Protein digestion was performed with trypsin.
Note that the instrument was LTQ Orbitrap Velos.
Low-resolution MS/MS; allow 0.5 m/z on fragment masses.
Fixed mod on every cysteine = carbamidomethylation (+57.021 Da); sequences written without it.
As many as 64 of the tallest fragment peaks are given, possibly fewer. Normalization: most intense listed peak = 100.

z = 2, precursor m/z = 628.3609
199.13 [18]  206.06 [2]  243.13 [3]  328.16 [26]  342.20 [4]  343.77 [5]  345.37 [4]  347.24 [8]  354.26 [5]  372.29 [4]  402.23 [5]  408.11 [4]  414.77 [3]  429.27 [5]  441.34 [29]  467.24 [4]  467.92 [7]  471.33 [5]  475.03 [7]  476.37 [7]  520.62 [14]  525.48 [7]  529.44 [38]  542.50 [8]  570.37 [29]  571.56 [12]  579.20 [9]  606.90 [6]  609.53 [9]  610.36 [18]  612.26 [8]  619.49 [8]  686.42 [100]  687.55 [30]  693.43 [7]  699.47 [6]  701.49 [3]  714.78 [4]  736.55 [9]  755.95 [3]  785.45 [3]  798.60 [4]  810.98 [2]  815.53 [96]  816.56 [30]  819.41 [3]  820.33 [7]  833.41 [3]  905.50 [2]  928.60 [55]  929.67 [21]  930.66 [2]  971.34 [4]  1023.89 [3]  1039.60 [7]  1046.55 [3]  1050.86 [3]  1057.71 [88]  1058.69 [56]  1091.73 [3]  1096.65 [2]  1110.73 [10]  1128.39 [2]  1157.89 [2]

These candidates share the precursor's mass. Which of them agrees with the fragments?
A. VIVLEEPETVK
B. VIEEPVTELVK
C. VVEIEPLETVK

C

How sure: secure
Interpreted peaks: 199.13 (b2); 328.16 (b3); 343.77 (y6++); 347.24 (y3); 441.34 (b4); 476.37 (y4); 520.62 (y9-H2O++); 529.44 (y9++); 570.37 (b5); 571.56 (b5 isotope); 579.20 (y10++); 619.49 (precursor-H2O++); 686.42 (y6); 687.55 (y6 isotope); 815.53 (y7); 816.56 (y7 isotope); 928.60 (y8); 929.67 (y8 isotope); 1039.60 (y9-H2O); 1057.71 (y9); 1058.69 (y9 isotope); 1091.73 (b10-H2O)